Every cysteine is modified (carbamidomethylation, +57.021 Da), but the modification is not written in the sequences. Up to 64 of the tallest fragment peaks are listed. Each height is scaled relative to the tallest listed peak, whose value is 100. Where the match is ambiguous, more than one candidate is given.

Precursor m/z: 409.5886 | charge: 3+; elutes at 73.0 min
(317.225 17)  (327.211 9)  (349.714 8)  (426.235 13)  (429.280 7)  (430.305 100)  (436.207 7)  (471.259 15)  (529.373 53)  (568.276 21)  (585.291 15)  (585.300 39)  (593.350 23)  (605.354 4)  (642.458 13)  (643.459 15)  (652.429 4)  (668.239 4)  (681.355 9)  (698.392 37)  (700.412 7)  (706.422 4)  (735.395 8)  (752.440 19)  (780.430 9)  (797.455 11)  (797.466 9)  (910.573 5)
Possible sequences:
- KENVNLVLLGK - 90%
Modifications: none; Mass error: +3.7 ppm; Share of listed intensity explained: 63%; Cleavages seen: 4 of 10; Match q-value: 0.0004; Protein: Electron transfer flavoprotein subunit beta (etfb.S, Q6PBB7); Protein's organism: Xenopus laevis; Measured neutral mass: 1225.744 Da
Marked peaks: 430.305 y4 | 529.373 y5 | 585.300 b5 | 698.392 b6 | 568.276 b5-NH3 | 471.259 b4 | 642.458 y6 | 797.455 b7 | 681.355 b6-NH3 | 780.430 b7-NH3

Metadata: The sample was taken from Xenopus laevis. Sample conditions: material: chromatin immunoprecipitate from sperm nuclei replicated in egg extract; extract: formaldehyde cross-linked chromatin immunoprecipitation, in-gel tryptic digest. The enzyme used for digestion was trypsin. Spectrometer: TripleTOF 4600.